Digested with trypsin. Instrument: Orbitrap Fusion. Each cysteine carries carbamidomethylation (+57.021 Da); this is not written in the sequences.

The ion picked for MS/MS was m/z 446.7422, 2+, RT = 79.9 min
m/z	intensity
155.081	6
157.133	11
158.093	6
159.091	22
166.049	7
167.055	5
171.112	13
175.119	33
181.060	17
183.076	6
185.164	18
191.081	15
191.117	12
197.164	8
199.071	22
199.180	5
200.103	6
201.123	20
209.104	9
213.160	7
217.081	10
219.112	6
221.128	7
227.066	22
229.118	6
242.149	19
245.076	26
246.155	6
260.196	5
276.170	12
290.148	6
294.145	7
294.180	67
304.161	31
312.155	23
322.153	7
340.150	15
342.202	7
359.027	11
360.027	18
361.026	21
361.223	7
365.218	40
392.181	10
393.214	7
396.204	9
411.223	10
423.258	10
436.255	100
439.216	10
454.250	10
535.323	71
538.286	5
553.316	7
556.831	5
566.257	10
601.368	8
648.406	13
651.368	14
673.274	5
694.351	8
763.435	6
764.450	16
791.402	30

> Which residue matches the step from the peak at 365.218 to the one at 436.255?
The gap equals 71.037 and corresponds to alanine (A), which has a residue mass of 71.037.

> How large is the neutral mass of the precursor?
The neutral mass is 891.470 Da, from (m/z − 1.00728) × 2.

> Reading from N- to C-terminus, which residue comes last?
Lysine (K)

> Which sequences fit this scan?
* EDIVAAFK [confident, 99%]

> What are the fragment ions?
294.18 is y2; 365.22 is y3; 436.26 is y4; 535.32 is y5; 648.41 is y6; 763.44 is y7; 245.08 is b2; 276.17 is y2-18; 227.07 is b2-18; 340.15 is b3-18; 439.22 is b4-18; 217.08 is a2; 242.15 is int(VAA); 290.15 is int(AAF)
Looks chimeric with: KLLDYLK [z=2] - 260.20 is y2; 423.26 is y3; 538.29 is y4; 651.37 is y5; 764.45 is y6